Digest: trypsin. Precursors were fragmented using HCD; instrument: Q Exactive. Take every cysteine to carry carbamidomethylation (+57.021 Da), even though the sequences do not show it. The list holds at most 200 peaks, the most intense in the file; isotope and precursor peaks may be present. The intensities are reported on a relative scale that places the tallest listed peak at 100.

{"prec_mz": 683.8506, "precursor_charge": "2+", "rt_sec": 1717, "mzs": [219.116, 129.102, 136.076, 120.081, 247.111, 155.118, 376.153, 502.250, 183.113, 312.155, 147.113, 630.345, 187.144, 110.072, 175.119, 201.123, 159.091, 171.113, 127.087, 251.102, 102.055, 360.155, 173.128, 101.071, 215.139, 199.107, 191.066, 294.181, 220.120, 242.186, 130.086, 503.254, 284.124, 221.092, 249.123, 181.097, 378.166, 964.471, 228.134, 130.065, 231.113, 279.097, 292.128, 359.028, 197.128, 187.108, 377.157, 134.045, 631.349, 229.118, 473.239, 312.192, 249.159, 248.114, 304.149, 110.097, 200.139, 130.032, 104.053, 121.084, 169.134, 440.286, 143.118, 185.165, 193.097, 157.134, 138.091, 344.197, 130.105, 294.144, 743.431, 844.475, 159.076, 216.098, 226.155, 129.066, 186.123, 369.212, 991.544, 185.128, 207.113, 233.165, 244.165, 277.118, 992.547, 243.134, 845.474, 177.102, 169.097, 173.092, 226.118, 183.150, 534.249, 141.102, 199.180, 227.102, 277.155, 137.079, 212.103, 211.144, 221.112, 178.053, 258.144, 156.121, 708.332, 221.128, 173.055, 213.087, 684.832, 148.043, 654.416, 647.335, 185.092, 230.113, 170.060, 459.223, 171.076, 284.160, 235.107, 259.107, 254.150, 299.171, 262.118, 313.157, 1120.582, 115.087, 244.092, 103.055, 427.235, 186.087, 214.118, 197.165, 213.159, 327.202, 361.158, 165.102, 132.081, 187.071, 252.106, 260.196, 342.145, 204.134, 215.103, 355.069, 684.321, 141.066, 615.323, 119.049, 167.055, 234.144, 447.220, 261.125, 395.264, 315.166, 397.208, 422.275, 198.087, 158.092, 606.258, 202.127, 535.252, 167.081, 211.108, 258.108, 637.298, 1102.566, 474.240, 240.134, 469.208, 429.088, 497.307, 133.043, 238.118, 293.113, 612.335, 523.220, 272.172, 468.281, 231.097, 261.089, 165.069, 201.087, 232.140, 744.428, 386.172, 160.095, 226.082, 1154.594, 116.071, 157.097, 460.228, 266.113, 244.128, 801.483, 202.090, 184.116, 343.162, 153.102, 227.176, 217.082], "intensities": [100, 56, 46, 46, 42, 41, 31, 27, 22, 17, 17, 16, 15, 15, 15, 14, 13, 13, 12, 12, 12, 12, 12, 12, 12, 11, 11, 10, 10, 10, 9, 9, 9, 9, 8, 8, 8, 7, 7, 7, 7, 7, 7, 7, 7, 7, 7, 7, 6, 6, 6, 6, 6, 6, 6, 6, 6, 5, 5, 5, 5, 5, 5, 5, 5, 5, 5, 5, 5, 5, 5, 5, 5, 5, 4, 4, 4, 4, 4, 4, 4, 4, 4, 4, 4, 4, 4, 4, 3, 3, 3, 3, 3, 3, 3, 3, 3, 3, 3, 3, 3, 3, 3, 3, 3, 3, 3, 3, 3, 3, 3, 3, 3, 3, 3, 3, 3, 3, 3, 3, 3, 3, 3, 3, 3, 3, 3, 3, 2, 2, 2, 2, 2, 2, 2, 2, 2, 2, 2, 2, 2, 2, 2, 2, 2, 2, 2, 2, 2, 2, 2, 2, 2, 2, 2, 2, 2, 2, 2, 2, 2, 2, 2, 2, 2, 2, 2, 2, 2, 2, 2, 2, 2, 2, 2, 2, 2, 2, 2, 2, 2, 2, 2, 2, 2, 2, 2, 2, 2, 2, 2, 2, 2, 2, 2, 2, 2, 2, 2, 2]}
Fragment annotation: 219.116 a2; 120.081 imm F; 247.111 b2; 376.153 b3; 502.250 y5; 183.113 b2-CH4SO; 312.155 b3-CH4SO; 630.345 y6; 102.055 imm E; 360.155 int(EFT-H2O); 191.066 y2; 294.181 int(PTI-H2O); 220.120 a2 iso1; 503.254 y5 iso1; 378.166 int(EFT); 377.157 b3 iso1; 134.045 y1; 631.349 y6 iso1; 473.239 b8-NH3++; 312.192 int(PTI); 248.114 b2 iso1; 304.149 y3; 104.053 imm M; 121.084 imm F iso1; 440.286 int(TIKP); 743.431 y7; 844.475 y8; 369.212 int(PTIG); 991.544 y9; 992.547 y9 iso1; 845.474 y8 iso1; 173.055 y2-H2O; 459.223 b4-CH4SO; 313.157 b3-CH4SO iso1; 1120.582 y10; 327.202 int(KPT); 361.158 int(EFT-H2O) iso1; 606.258 b5-H2O; 1102.566 y10-H2O; 612.335 y6-H2O; 523.220 b4; 744.428 y7 iso1; 460.228 b4-CH4SO iso1; 184.116 b2-CH4SO iso1
Ranking:
#1 M[Oxidation]VEFTIKPTIGD, almost certain
Mods: oxidation on M1
Elemental formula: C61H99N13O20S
Share of listed intensity explained: 38%
Observed mass: 1365.687 Da
Residues the ladder does not order: M1-V2, P8-T9